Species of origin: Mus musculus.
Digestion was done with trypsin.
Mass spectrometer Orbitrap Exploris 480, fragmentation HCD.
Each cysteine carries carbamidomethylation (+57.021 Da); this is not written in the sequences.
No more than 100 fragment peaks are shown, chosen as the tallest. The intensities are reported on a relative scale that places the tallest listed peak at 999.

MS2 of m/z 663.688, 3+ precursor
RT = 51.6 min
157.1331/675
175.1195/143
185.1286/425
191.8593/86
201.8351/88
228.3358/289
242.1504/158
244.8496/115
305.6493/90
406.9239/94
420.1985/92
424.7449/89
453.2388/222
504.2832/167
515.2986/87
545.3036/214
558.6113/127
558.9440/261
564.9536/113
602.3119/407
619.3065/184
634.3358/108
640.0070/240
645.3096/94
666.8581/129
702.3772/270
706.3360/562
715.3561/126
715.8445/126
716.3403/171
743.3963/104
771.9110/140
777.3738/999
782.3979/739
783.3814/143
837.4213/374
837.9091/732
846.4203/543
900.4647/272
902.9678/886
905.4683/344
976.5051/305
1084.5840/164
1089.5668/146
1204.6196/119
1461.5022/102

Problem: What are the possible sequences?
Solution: ALIQCAKDIAKASDEVTR (prob. 0.99)

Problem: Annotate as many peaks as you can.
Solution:
m/z 157.13: a2
m/z 175.12: y1
m/z 185.13: b2
m/z 242.15: IQ internal
m/z 453.24: y8++
m/z 504.28: y4
m/z 545.30: y10++
m/z 602.31: y16+++
m/z 619.31: y5
m/z 640.01: y17+++
m/z 666.86: y12++
m/z 702.38: y13++
m/z 706.34: y6
m/z 743.40: b14++
m/z 777.37: y7
m/z 782.40: y14++
m/z 837.42: y15-H2O++
m/z 837.91: y15-NH3++
m/z 846.42: y15++
m/z 900.46: b8
m/z 902.97: y16++
m/z 905.47: y8
m/z 976.51: y9
m/z 1084.58: b10
m/z 1204.62: y11